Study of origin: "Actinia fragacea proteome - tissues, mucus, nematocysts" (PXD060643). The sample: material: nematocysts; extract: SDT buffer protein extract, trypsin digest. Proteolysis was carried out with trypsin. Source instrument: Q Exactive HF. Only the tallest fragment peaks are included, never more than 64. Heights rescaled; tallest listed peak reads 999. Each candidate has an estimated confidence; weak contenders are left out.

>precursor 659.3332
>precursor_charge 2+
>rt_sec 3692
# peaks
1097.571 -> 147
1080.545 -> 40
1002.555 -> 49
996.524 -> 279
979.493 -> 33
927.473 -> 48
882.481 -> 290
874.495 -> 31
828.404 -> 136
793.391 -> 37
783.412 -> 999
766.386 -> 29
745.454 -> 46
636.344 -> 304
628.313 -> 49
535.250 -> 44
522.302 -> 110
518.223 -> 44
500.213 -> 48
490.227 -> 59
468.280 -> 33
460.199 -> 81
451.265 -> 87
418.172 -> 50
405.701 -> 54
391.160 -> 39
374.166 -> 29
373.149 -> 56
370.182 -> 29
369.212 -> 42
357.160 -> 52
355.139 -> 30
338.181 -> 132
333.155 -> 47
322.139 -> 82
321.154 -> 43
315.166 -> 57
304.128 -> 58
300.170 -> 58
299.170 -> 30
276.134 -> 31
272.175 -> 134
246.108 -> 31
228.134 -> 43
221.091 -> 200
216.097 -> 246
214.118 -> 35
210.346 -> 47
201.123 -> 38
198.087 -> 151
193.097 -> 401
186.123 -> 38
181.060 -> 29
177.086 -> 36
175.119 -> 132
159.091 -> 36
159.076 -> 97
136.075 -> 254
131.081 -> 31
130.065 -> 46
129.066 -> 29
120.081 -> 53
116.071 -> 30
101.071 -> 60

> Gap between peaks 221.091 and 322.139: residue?
A difference of 101.048 is observed; it matches threonine (T), residue mass 101.048.

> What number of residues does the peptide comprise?
It contains 11 residues.

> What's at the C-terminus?
R (arginine).

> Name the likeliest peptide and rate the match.
GYTNVFNALYR (confident)

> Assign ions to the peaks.
y(6)+ (783.41), a(2)+ (193.10), y(5)+ (636.34), y(7)+ (882.48), y(8)+ (996.52), Y immonium (136.08), internal TN (216.10), b(2)+ (221.09), internal TN-H2O (198.09), y(9)+ (1097.57), y(2)+ (338.18), y(1)+ (175.12), y(4)+ (522.30), y(3)+ (451.27), b(3)+ (322.14), b(3)-H2O+ (304.13), internal TNV (315.17), F immonium (120.08), b(4)-H2O+ (418.17), internal FNA (333.16), b(5)-NH3+ (518.22), b(5)+ (535.25), y(2)-NH3+ (321.15), y(9)-NH3+ (1080.55), internal NV-CO (186.12), internal NV (214.12), y(8)-NH3+ (979.49), internal NAL (299.17), y(6)-NH3+ (766.39)